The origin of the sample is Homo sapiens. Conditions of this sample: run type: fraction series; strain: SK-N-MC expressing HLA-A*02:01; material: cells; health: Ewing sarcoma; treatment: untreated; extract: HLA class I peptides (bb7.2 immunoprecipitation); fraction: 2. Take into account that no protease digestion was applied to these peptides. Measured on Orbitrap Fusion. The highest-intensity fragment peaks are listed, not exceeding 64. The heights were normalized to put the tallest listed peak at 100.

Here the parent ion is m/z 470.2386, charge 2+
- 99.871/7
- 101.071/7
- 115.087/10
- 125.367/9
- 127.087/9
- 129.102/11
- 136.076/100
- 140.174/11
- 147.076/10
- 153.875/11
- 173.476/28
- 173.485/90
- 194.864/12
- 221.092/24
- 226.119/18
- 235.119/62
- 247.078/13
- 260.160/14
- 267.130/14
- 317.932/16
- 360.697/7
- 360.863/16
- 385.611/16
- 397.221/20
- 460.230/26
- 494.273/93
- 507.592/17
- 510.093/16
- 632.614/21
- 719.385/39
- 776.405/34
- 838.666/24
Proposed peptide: YGPQPHLGA
Assignment confidence: 99%
PTMs: none | Theoretical neutral mass: 938.4610 Da | Matched intensity: 56% | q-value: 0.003 | Source protein: Homeobox protein Hox-C9 (HOXC9, P31274) | Position in protein: 80-88 | Species: Homo sapiens | Precursor neutral mass: 938.463 Da
Fragment matches: 147.076 y_2 | 260.160 y_3 | 397.221 y_4 | 494.273 y_5 | 719.385 y_7 | 776.405 y_8 | 221.092 b_2 | 226.119 int PQ | 235.119 int PH | 460.230 int PQPH | 101.071 immonium Q | 136.076 immonium Y